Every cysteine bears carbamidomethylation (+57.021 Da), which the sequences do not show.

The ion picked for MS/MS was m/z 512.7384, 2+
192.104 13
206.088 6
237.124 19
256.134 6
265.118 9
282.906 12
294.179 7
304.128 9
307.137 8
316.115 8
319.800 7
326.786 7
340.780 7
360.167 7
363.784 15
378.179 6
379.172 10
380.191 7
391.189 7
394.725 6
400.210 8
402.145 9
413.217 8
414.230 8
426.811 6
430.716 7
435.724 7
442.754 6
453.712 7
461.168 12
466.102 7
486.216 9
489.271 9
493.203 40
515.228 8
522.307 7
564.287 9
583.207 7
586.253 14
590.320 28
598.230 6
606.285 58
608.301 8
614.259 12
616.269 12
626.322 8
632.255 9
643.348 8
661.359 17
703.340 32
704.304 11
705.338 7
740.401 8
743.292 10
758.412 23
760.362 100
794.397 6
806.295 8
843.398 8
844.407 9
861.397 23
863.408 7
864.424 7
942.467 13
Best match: YTGPLDCAK, secure, 99%
Formula: C44H69N11O15S
Precursor error: -7.1 ppm
Explained intensity: 40%
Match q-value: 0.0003
Species: Bos taurus
Neutral mass: 1023.462 Da
Order not fixed by the main ion series: C7-K9
Peak annotations: y7 = 760.36 | y5 = 606.29 | y4 = 493.20 | y6 = 703.34 | y8 = 861.40 | a2 = 237.12 | b3-H2O = 304.13 | b2 = 265.12 | y8-H2O iso1 = 844.41 | y8-H2O = 843.40 | y3-H2O = 360.17 | y3 = 378.18

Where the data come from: The sample material stems from Bos taurus. Digestion protease: trypsin. Measurements were performed with timsTOF as the instrument.